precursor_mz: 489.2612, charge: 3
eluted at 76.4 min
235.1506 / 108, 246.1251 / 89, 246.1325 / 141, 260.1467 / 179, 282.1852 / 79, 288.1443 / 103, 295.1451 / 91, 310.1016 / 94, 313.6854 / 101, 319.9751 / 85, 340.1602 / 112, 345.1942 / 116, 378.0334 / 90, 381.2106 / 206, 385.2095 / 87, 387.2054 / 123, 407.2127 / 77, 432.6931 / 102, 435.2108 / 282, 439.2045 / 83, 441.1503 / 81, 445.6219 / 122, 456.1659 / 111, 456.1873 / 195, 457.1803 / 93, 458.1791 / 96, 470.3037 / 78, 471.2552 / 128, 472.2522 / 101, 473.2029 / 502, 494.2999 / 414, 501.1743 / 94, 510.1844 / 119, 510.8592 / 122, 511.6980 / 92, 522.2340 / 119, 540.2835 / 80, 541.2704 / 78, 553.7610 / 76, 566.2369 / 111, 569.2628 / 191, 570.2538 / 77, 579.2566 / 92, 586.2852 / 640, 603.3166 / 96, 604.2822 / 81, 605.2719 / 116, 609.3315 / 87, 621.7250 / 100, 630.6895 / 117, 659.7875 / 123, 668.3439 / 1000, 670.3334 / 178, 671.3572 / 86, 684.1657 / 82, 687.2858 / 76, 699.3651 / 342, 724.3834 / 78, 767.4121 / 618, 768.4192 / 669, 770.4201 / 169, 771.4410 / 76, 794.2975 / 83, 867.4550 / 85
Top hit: DNKDLIVC(+71.04)LFSK [high, 99%]
Molecular formula: C65H108N16O20S | Cleavages seen: 6 of 11 | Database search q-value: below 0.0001 | Source protein: Unconventional myosin-Id (MYO1D, O94832)
Explained peaks: {"381.21": "y3", "494.30": "y4", "668.34": "y5", "767.41": "y6", "473.20": "b4", "586.29": "b5", "699.37": "b6", "340.16": "b3-H2O", "456.17": "b4-NH3", "569.26": "b5-NH3", "387.21": "internal IVC(+71.04)", "471.26": "internal NKDL"}

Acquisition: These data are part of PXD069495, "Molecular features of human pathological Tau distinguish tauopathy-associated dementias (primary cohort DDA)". Organism(s): Homo sapiens. Experimental condition: material: cerebral cortex; clinical group: Alzheimer disease; extract: sarkosyl-insoluble fraction. Digestion: trypsin. Instrument = timsTOF Pro.